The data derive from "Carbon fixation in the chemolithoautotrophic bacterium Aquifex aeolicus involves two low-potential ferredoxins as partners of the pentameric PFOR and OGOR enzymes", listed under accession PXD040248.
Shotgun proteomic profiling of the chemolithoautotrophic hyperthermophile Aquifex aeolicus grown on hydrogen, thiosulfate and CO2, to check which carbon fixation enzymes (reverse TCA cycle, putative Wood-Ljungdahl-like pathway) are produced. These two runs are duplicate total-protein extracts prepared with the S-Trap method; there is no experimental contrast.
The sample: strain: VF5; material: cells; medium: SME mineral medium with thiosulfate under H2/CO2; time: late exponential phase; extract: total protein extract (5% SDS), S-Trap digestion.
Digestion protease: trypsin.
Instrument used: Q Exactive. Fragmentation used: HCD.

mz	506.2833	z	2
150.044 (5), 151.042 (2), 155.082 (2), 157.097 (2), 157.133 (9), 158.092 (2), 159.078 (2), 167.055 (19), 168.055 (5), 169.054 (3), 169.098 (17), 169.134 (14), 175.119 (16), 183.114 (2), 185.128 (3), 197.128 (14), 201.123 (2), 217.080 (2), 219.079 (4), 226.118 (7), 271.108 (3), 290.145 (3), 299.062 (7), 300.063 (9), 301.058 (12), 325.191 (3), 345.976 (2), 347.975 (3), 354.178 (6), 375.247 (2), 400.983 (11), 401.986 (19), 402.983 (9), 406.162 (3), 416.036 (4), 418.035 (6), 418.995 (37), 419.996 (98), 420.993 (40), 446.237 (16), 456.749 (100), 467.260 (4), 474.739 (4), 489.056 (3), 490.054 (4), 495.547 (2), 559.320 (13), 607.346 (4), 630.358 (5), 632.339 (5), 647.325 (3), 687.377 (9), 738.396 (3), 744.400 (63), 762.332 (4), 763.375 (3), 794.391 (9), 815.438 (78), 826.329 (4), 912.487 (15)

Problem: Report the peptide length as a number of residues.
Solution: Residues: 11.

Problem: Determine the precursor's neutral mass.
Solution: 1010.552 Da; that is (m/z − 1.00728) times 2.

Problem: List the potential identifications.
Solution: VPAGGALGVDR (99%)

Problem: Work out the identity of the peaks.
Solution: 157.10 internal-GV, 157.13 internal-AL-CO, 158.09 y1-NH3, 169.10 internal-PA, 169.13 a2, 175.12 y1, 185.13 internal-AL, 197.13 b2, 226.12 internal-PAG, 290.15 y2, 354.18 internal-PAGGA, 446.24 y4, 456.75 y10^2, 467.26 internal-PAGGAL, 559.32 y5, 630.36 y6, 687.38 y7, 744.40 y8, 815.44 y9, 912.49 y10

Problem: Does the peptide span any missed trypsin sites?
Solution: No.